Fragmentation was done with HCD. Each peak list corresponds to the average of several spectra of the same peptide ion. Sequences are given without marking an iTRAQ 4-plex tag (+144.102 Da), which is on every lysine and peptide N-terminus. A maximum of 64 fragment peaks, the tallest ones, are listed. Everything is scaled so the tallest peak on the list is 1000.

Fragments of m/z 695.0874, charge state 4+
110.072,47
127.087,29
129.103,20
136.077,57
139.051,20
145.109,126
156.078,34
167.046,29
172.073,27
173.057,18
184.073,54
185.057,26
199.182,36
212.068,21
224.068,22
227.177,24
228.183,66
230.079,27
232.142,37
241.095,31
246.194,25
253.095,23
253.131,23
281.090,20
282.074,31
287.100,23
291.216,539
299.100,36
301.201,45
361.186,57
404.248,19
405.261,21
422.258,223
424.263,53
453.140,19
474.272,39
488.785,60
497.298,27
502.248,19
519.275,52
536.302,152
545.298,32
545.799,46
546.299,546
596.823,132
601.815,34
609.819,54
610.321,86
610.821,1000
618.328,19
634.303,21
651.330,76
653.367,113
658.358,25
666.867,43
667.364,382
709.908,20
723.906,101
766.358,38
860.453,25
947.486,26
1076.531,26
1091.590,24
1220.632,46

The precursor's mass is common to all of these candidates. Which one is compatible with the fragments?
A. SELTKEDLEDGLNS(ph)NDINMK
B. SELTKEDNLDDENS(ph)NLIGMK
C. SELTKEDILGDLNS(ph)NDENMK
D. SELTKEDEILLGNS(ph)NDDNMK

Final answer: D, SELTKEDEILLGNS(ph)NDDNMK. Compare the matched b and y ions: 11 for A, 9 for B, 10 for C and 16 for D.

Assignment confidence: confident
What each peak is:
- b8(2+), 610.82
- b7(2+), 546.30
- y1, 291.22
- b9(2+), 667.36
- y2, 422.26
- y3, 536.30
- cleaved tag, 145.11
- b10(2+), 723.91
- y4, 651.33
- b6(2+), 488.79
- b2, 361.19
- b5(2+), 424.26
- y3-NH3, 519.28
- b8, 1220.63
- b3, 474.27
- y5, 766.36
- b1, 232.14
- int(IL-CO), 199.18
- b8-H2O(2+), 601.82
- int(GN), 172.07
- int(ND), 230.08
- b9-H2O(2+), 658.36
- int(IL), 227.18
- b7, 1091.59
- y4-NH3, 634.30
- int(TKED), 618.33
- y2-H2O, 404.25